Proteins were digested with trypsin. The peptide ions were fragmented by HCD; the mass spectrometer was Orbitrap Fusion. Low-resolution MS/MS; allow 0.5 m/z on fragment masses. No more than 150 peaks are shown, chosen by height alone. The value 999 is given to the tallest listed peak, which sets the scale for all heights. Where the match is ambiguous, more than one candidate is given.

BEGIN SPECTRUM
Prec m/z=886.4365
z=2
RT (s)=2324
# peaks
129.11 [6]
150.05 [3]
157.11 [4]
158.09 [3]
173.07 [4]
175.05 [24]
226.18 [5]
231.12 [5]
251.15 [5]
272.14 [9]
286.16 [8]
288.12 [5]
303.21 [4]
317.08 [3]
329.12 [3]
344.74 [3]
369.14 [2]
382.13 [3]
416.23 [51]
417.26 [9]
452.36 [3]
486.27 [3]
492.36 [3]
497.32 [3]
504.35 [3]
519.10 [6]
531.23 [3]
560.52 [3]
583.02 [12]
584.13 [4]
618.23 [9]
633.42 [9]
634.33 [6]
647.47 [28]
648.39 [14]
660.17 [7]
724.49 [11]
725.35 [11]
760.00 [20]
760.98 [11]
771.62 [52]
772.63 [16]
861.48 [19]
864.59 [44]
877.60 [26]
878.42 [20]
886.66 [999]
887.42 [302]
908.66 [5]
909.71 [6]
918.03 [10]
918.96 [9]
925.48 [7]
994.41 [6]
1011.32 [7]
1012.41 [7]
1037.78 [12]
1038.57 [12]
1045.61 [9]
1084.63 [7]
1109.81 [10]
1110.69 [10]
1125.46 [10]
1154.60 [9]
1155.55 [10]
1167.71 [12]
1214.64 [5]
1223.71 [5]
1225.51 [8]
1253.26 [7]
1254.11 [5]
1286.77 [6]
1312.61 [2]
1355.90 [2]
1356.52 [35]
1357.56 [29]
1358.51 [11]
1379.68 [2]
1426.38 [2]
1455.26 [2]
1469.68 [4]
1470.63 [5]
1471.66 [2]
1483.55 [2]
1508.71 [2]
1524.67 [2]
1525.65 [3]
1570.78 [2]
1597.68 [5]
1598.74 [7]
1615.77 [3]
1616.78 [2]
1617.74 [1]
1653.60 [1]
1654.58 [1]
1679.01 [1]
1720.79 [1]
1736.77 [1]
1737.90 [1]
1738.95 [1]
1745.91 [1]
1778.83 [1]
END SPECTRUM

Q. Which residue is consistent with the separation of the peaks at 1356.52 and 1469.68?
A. The peaks are 113.16 apart, matching leucine or isoleucine (L/I) with residue mass 113.08.

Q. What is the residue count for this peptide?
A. 15 amino acid residues.

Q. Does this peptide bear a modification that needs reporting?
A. None to report.

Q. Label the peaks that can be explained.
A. y1 +R = 175.05, y2 +Q = 303.21, y3 +L = 416.23, y4 +D = 531.23, y5 +S = 618.23, y8 +YTE = 1011.32, y13++ = 771.62, b2 +TE = 231.12, b3 +G = 288.12, b10 = 1154.60, b12 +SD = 1356.52, b13 +L = 1469.68, b14 +Q = 1597.68, y1-H2O = 157.11, y2-NH3 = 286.16, y8-NH3 = 994.41, y8-H2O++ = 497.32, y13-NH3 = 1524.67, a4 = 317.08, precursor-H2O++ = 877.60, y3 iso1 = 417.26, b12 iso1 = 1357.56, b13 iso1 = 1470.63

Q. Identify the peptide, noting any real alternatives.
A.
1) TEGGFRLYTESDLQR	0.99

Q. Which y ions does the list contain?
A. y1, y2, y3, y4, y5, y8 and y13.

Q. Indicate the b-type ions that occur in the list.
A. b2, b3, b10, b12, b13 and b14.

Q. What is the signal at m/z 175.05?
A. m/z 175.05 is labelled y1, which refers to the last residue (R), charge 1+.

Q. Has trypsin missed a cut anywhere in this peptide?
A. Count: 1. Location: after R6.